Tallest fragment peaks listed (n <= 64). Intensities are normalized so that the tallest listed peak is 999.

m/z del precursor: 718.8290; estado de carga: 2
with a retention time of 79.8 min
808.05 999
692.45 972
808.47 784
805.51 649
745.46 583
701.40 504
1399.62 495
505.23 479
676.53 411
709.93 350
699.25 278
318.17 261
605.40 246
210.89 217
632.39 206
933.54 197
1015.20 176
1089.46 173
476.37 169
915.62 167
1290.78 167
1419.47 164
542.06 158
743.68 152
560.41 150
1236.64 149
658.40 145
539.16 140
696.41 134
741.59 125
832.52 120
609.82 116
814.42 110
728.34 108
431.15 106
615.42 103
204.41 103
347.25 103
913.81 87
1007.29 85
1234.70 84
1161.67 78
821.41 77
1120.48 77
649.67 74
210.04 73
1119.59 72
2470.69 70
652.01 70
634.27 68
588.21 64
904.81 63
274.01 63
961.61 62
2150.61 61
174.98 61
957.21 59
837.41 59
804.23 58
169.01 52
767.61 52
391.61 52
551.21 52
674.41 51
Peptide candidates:
* MADWQISEEAEK - 99%
PTMs: none; Elemental formula: C61H93N15O23S; Calculated mass: 1435.6289 Da; Mass error: +10.1 ppm; Intensity explained: 40%; Bond coverage: 10 of 11; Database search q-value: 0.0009; Organism: Desulfonema limicola; Stretches of unproven order: M1-A2
Annotation:
808.05 999 ?
692.45 972 y6
808.47 784 ?
805.51 649 y7
745.46 583 b6
701.40 504 ?
1399.62 495 ?
505.23 479 ?
676.53 411 ?
709.93 350 parent-18^2
699.25 278 ?
318.17 261 b3
605.40 246 y5
210.89 217 ?
632.39 206 b5
933.54 197 y8
1015.20 176 ?
1089.46 173 ?
476.37 169 y4
915.62 167 y8-18
1290.78 167 b11
1419.47 164 ?
542.06 158 ?
743.68 152 ?
560.41 150 y9^2
1236.64 149 ?
658.40 145 ?
539.16 140 ?
696.41 134 ?
741.59 125 ?
832.52 120 b7
609.82 116 ?
814.42 110 b7-18
728.34 108 b6-17
431.15 106 ?
615.42 103 b5-17
204.41 103 ?
347.25 103 y3
913.81 87 ?
1007.29 85 ?
1234.70 84 y10
1161.67 78 b10
821.41 77 ?
1120.48 77 ?
649.67 74 ?
210.04 73 ?
1119.59 72 y9
2470.69 70 ?
652.01 70 ?
634.27 68 ?
588.21 64 ?
904.81 63 ?
274.01 63 ?
961.61 62 b8
2150.61 61 ?
174.98 61 ?
957.21 59 ?
837.41 59 ?
804.23 58 ?
169.01 52 ?
767.61 52 ?
391.61 52 ?
551.21 52 ?
674.41 51 y6-18

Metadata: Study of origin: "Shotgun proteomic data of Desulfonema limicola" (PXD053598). This one is from Desulfonema limicola str. Jadebusen. Sample details: strain: Jadebusen; material: cells; extract: whole-cell urea/thiourea lysate, tryptic in-solution digest (shotgun). Proteolytic enzyme: trypsin. Instrument = Bruker Daltonics amaZon series. Low-resolution MS/MS; allow 0.5 m/z on fragment masses.